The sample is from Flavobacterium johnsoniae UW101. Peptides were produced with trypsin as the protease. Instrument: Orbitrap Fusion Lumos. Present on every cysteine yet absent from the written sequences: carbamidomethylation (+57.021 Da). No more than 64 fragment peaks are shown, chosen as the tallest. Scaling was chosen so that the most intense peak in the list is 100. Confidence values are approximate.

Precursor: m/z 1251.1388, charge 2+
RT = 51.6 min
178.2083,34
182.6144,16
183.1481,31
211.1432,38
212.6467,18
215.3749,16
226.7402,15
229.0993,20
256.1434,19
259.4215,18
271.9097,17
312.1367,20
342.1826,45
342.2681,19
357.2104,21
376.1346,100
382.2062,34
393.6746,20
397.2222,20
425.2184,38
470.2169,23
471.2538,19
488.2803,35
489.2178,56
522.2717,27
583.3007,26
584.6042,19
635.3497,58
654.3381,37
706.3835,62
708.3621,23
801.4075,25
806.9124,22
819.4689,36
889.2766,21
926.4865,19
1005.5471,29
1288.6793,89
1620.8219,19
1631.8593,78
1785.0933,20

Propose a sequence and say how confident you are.
  LPMM[Oxidation]PIGNPVFPWWLAFNQVK	confident

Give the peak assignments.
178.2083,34 [n/a]
182.6144,16 [n/a]
183.1481,31 [a2+]
211.1432,38 [b2+]
212.6467,18 [n/a]
215.3749,16 [n/a]
226.7402,15 [n/a]
229.0993,20 [PM internal]
256.1434,19 [n/a]
259.4215,18 [n/a]
271.9097,17 [n/a]
312.1367,20 [n/a]
342.1826,45 [b3+]
342.2681,19 [n/a]
357.2104,21 [y3-NH3+]
376.1346,100 [PMM[Oxidation] internal]
382.2062,34 [PIGN internal]
393.6746,20 [n/a]
397.2222,20 [n/a]
425.2184,38 [b4-CH4SO+]
470.2169,23 [PWW internal]
471.2538,19 [y4-NH3+]
488.2803,35 [y4+]
489.2178,56 [b4+]
522.2717,27 [b5-CH4SO+]
583.3007,26 [PWWL internal]
584.6042,19 [n/a]
635.3497,58 [y5+]
654.3381,37 [PWWLA internal]
706.3835,62 [y6+]
708.3621,23 [n/a]
801.4075,25 [PWWLAF internal]
806.9124,22 [n/a]
819.4689,36 [y7+]
889.2766,21 [n/a]
926.4865,19 [n/a]
1005.5471,29 [y8+]
1288.6793,89 [y10+]
1620.8219,19 [n/a]
1631.8593,78 [y13+]
1785.0933,20 [n/a]

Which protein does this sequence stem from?
Alpha/beta hydrolase fold protein (Fjoh_3105, A5FF96), residues 145 to 165.